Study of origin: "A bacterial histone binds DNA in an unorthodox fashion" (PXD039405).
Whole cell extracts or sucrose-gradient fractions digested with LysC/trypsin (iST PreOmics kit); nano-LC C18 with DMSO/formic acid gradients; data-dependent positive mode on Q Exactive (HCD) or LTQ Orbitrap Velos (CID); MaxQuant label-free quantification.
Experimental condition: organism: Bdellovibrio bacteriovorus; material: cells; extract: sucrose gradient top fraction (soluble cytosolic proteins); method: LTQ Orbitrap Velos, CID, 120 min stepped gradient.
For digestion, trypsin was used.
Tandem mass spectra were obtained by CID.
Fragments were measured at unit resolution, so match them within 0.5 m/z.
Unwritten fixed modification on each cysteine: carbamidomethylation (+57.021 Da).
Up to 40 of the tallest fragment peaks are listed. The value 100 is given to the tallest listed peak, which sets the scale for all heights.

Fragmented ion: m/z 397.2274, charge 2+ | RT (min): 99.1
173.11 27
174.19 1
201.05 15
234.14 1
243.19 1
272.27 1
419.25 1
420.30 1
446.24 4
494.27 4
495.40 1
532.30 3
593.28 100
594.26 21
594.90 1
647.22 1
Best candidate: SLFDIAK
Match probability: 0.65
Other candidates: SIFDLAK, probability 0.25
These differ only by I and L, which have the same mass.
Observed mass: 792.440 Da
Fragment assignments, assuming the first:
593.28 → y5
173.11 → a2
594.26 → y5+i
201.05 → b2
446.24 → y4